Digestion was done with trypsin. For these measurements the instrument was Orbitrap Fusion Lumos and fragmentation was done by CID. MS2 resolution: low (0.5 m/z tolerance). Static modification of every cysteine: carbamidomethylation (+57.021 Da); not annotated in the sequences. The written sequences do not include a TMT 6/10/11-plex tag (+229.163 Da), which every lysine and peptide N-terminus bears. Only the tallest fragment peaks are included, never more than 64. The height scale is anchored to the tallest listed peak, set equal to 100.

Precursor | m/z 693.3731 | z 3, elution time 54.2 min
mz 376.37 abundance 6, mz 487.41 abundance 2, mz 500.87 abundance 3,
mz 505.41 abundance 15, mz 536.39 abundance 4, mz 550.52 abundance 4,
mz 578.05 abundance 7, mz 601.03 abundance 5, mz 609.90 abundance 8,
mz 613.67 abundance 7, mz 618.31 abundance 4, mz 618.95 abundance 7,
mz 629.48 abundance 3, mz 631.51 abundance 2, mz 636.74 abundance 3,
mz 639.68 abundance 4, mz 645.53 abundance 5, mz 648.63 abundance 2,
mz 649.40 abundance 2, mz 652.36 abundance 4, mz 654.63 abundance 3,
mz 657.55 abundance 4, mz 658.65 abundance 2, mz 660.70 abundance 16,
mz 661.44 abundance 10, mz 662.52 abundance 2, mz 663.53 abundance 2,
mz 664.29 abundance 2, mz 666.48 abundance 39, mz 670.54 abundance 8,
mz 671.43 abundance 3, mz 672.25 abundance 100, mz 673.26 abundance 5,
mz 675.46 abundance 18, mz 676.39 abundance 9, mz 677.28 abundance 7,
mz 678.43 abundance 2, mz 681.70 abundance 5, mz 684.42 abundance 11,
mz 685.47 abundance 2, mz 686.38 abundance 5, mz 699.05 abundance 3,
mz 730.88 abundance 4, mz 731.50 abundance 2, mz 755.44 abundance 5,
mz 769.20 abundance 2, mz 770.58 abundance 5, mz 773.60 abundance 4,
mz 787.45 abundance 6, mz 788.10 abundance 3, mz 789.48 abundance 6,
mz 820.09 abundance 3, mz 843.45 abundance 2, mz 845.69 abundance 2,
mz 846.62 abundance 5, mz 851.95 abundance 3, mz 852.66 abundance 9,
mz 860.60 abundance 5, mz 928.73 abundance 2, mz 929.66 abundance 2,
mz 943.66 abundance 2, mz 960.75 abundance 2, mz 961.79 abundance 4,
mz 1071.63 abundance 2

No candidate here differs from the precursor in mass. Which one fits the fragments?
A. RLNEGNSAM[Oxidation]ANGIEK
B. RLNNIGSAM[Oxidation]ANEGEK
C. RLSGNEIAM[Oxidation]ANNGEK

Candidate A.

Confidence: 99%
Fragment matches:
376.37	y1
487.41	y2-18
500.87	b7^2
505.41	y2
536.39	b8^2
609.90	b9^2
675.46	y4
676.39	y4 M+1
787.45	b13^2
789.48	y5
851.95	b14^2
860.60	y6
1071.63	b8